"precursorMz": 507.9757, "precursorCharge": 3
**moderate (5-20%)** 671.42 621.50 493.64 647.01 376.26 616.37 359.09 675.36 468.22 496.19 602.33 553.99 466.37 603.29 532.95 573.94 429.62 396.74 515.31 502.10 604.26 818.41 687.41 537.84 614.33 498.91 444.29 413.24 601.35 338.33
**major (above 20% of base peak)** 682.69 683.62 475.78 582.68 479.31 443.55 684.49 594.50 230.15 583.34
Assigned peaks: 376.26 y1 +K(tmt), 532.95 y8++, 582.68 y9++ +V, 359.09 b1 +(tmt)-E, 515.31 b3 +VG, 614.33 b4 +V, 671.42 b5 +G, 818.41 b6 +F, 616.37 y3-NH3, 687.41 y4-NH3, 502.10 prec-H2O+++
Suggested sequence: (tmt)-EVGVGFATRK(tmt) [99%]
PTMs: a TMT 6/10/11-plex tag on the N-terminus and a TMT 6/10/11-plex tag on K10
Calculated monoisotopic mass: 1520.9081 Da
Precursor error: -1.8 ppm
Explained intensity: 21%
Backbone bonds with an ion: 7 of 9
Species: Mus musculus
Neutral mass: 1520.905 Da

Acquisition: organism=Mus musculus. Proteins were digested with trypsin. Which instrument and fragmentation? Orbitrap Fusion Lumos and CID. Fragments were measured at unit resolution, so match them within 0.5 m/z.